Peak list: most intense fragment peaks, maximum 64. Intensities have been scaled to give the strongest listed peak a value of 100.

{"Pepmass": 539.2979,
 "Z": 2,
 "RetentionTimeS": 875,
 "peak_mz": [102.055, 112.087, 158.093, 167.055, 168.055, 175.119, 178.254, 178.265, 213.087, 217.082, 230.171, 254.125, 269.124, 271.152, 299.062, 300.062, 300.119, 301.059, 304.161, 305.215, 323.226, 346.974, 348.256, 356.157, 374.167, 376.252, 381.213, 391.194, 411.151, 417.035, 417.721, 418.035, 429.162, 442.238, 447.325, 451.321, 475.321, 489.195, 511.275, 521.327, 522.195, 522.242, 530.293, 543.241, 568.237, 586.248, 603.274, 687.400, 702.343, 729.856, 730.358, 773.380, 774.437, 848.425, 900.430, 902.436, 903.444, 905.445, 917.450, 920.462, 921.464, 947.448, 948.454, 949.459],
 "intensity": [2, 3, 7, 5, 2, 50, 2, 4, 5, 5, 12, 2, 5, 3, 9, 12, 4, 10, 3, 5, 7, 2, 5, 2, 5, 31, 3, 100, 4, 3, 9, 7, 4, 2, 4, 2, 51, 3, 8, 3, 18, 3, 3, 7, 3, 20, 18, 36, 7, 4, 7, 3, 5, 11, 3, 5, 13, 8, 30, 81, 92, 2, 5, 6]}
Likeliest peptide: [TMTpro]-AVPDSER
Assignment confidence: good, 95%
Runners-up: none close
Chemical formula: C39[13C]7H77N11[15N]2O16; Theoretical neutral mass: 1076.5787 Da; Intensity explained: 47%; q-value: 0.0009; Precursor neutral mass: 1076.581 Da
Annotation: y1 at 175.119, y2 at 304.161, y3 at 391.194, y5 at 603.274, y6 at 702.343, b1 at 376.252, b2 at 475.321, b4 at 687.400, b5 at 774.437, y1-17 at 158.093, y3-17 at 374.167, y4-17 at 489.195, y5-17 at 586.248, a1 at 348.256, a2 at 447.325, parent-18^2+ at 530.293, internal PD at 213.087, internal SE at 217.082, internal PDS at 300.119, internal PDSE at 429.162, immonium E at 102.055, immonium R-17 at 112.087, whole tag at 305.215

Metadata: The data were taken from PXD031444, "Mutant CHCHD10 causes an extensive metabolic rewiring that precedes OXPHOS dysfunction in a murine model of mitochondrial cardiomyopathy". The sample was prepared from Mus musculus. Sample conditions: material: heart. The peptides result from digestion with trypsin. For these measurements the instrument was Orbitrap Fusion Lumos and fragmentation was done by HCD.